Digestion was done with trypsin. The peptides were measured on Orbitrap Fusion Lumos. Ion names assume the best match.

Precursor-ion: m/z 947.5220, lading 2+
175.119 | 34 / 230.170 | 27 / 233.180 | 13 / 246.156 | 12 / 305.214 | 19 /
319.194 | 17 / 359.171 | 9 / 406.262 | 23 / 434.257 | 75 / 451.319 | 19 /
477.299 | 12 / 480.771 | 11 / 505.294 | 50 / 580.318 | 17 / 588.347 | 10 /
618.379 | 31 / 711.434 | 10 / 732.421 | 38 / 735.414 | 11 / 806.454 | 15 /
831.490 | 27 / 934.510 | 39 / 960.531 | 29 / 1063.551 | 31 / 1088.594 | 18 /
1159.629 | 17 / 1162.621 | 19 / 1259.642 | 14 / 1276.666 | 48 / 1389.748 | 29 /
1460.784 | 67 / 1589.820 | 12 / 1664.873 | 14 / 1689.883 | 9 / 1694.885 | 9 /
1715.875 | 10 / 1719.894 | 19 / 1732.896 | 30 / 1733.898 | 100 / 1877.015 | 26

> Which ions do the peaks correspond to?
y1 +R	175.12
y2 +A	246.16
y5 +QTI	588.35
y6 +F	735.41
y7 +A	806.45
y8 +Q	934.51
y9 +E	1063.55
y10 +V	1162.62
y11 +N	1276.67
y12 +I	1389.75
y13 +A	1460.78
b1 +(tmtpro)-E	434.26
b2 +A	505.29
b3 +I	618.38
b4 +N	732.42
b5 +V	831.49
b6 +E	960.53
b7 +Q	1088.59
b8 +A	1159.63
y11-NH3	1259.64
a1	406.26
a2	477.30
cleaved tag	305.21

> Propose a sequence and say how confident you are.
(tmtpro)-EAINVEQAFQTIAR
Assignment confidence: 0.99

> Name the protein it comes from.
Ras-related protein Rab-7a (Rab7a, P51150), residues 158 to 171.

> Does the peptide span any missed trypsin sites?
No missed sites.

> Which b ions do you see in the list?
b1, b2, b3, b4, b5, b6, b7 and b8.

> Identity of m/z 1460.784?
That's y13 at m/z 1460.784, in other words the last 13 residues (AINVEQAFQTIAR), charge 1+.